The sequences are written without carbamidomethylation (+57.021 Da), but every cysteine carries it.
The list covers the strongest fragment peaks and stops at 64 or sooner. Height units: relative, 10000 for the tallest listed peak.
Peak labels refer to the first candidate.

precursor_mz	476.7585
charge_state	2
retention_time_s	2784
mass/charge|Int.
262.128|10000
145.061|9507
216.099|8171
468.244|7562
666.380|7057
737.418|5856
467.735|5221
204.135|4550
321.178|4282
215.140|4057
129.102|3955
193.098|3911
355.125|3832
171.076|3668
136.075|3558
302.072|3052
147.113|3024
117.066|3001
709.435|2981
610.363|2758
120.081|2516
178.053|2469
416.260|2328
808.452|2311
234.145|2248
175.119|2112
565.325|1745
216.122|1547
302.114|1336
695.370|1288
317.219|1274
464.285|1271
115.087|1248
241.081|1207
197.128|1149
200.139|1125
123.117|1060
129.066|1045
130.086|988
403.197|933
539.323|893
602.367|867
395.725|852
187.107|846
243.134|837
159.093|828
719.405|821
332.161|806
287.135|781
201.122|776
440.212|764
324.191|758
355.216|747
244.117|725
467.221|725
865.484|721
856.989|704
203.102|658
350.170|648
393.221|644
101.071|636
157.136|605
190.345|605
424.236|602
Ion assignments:
147.113 → y1
204.135 → y2
317.219 → y3
464.285 → y4
666.380 → y6
737.418 → y7
808.452 → y8
865.484 → y9
145.061 → b2
216.099 → b3
287.135 → b4
129.102 → y1-18
130.086 → y1-17
187.107 → y2-17
719.405 → y7-18
395.725 → y8-18^2
424.236 → y9-18^2
117.066 → a2
468.244 → precursor-17^2
101.071 → int. GA-28
129.066 → int. GA
203.102 → int. TT
332.161 → int. TTF-18
350.170 → int. TTF
120.081 → F immonium
Proposed peptide: SGAATTFIGK
Confidence in the match: confident, 99%
Protein match: Ribokinase (rbsK, A0A3S6QQB2)
Precursor neutral mass: 951.502 Da
Order taken from the database: none

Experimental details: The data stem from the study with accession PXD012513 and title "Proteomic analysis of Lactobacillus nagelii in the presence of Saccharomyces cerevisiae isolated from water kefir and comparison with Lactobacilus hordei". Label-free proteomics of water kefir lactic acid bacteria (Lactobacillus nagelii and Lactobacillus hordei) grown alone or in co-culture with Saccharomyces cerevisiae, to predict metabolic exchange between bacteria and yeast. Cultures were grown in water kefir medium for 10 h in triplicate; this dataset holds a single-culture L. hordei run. Recorded for this sample: organism: Liquorilactobacillus hordei; strain: TMW 1.1822; material: whole culture cells; treatment: none (single culture); time: 10 hour; medium: water kefir medium. Proteins were subjected to digestion with trypsin. Spectra were acquired by HCD fragmentation; the instrument was Q Exactive HF.